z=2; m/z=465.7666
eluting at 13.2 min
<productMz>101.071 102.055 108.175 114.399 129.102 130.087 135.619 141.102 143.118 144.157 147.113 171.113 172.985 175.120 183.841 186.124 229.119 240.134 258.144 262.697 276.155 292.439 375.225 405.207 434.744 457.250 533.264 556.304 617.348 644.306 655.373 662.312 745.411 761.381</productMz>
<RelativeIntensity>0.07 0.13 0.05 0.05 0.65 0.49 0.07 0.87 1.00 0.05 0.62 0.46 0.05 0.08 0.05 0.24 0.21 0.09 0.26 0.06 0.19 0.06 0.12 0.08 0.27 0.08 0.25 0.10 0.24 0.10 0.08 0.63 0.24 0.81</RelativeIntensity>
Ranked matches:
* (+57.02)-KQLEVEK (45%)
* K(+57.02)QLEVEK (40%)
From protein: Myosin-6 (Myh6, Q02566) | Species: Mus musculus | Precursor neutral mass: 929.519 Da
Explained peaks (first sequence): immonium Q (101.071) | immonium E (102.055) | y1-H2O (129.102) | y1-NH3 (130.087) | y1 (147.113) | b1 (186.124) | y2-H2O (258.144) | y2 (276.155) | y3 (375.225) | parent-NH3(2+) (457.250) | b4 (556.304) | y5 (617.348) | b5 (655.373) | y6 (745.411)

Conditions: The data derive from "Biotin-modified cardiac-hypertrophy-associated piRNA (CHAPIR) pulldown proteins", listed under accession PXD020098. Sample species: Mus musculus. Cardiomyocytes transfected with biotinylated CHAPIR for 48 h; lysate streptavidin-Sepharose pull-down, boiled in SDS loading buffer, SDS-PAGE with Coomassie staining, whole-lane excision, LC-MS/MS on Q Exactive. The sample: material: cardiomyocytes; treatment: biotinylated CHAPIR piRNA pull-down; time: 48 h after transfection; extract: streptavidin bead pull-down, whole gel lane. Protein digestion was performed with trypsin. Instrument = Q Exactive.